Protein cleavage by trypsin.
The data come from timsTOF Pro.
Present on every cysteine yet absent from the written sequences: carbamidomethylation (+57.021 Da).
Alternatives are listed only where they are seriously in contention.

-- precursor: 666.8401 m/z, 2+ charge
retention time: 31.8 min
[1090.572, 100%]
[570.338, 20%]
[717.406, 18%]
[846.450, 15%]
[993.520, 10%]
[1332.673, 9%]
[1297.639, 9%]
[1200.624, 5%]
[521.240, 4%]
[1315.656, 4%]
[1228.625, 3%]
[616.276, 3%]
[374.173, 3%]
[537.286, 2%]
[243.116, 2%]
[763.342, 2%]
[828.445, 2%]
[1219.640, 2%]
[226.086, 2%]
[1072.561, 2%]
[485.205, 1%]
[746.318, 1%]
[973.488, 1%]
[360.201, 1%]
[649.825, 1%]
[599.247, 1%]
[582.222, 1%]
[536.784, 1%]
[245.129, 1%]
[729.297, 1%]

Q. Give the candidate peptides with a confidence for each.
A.
* NQPFEFPLGAGR, firm, 99%

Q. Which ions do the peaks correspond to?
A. b2-NH3+ at 226.086; int PF at 245.129; y4+ at 360.201; int PFE at 374.173; int PFEF at 521.240; y10-H2O++ at 536.784; y6+ at 570.338; b5-NH3+ at 599.247; b5+ at 616.276; y7+ at 717.406; b6-NH3+ at 746.318; b6+ at 763.342; y8-H2O+ at 828.445; y8+ at 846.450; b8+ at 973.488; y9+ at 993.520; y10-H2O+ at 1072.561; y10+ at 1090.572; y11-H2O+ at 1200.624; precursor+ at 1332.673

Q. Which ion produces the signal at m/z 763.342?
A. m/z: 763.342 | Ion: b6+ | Description: the first 6 residues (NQPFEF), charge 1+

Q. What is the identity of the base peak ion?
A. m/z 1090.572 is identified as y10+, representing the last 10 residues (PFEFPLGAGR), charge 1+.